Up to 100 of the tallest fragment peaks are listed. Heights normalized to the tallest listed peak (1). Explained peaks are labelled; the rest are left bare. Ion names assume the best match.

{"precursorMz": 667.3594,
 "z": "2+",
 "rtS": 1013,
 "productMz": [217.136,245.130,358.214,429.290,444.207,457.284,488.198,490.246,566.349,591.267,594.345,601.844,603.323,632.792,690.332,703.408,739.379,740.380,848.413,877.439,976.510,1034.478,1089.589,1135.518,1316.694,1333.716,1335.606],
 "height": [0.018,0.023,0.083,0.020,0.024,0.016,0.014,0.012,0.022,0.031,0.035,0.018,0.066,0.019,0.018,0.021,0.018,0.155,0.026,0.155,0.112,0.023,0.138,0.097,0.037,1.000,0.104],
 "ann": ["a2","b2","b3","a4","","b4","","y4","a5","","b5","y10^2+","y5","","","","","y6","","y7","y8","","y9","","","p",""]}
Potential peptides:
#1 MIIVHHLNNSR (prob. 0.99)
Mods: none; Chemical formula: C57H96N20O15S; Theoretical neutral mass: 1332.7085 Da; Matched intensity: 81%; Protein's organism: Caulobacter vibrioides; Measured neutral mass: 1332.704 Da

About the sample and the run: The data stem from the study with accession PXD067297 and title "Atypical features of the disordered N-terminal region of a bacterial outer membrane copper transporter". Organism(s): Caulobacter vibrioides NA1000. Experimental condition: strain: NA1000; medium: PYE. The protein sample was treated with trypsin for digestion. The instrument used was timsTOF Pro.